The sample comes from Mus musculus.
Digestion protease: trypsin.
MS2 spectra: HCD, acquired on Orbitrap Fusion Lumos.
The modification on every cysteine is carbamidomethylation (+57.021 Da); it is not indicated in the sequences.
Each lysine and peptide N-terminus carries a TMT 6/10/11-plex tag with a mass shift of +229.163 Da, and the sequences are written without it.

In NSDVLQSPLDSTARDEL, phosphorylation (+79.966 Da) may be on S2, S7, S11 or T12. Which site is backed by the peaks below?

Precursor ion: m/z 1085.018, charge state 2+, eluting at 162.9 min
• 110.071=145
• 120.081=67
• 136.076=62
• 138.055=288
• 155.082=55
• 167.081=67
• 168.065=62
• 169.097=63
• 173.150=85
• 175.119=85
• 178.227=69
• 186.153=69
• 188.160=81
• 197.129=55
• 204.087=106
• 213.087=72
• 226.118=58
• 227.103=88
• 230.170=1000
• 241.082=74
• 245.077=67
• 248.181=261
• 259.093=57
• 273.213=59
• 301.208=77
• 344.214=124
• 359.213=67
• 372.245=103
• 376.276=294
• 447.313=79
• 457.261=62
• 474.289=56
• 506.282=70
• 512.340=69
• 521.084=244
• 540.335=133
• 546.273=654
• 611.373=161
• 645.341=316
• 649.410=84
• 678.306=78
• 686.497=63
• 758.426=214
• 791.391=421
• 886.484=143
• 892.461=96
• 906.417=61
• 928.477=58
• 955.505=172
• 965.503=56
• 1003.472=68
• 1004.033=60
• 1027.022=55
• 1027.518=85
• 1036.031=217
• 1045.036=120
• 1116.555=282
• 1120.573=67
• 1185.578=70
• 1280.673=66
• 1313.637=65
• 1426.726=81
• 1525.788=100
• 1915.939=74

The observation of y7 at 791.391, y8 at 906.417 and y10 at 1116.555 is consistent with S7 and inconsistent with S11. b3 at 546.273, b4 at 645.341 and b5 at 758.426 will fit S7 but will not fit S2. The signal assigned to y7 at 791.391, y8 at 906.417 and y10 at 1116.555 is compatible with S7 and not with T12. It sits on S7: NSDVLQS[Phospho]PLDSTARDEL.

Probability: 99%
Fragment matches: 791.39 is y7, 906.42 is y8, 1116.56 is y10, 344.21 is b1, 546.27 is b3, 645.34 is b4, 758.43 is b5, 886.48 is b6, 1185.58 is y11-H3PO4, 1313.64 is y12-H3PO4, 1426.73 is y13-H3PO4, 1525.79 is y14-H3PO4, 955.51 is b7-H3PO4, 1280.67 is b10-H3PO4, 1036.03 is precursor-H3PO4(2+), 230.17 is tag ion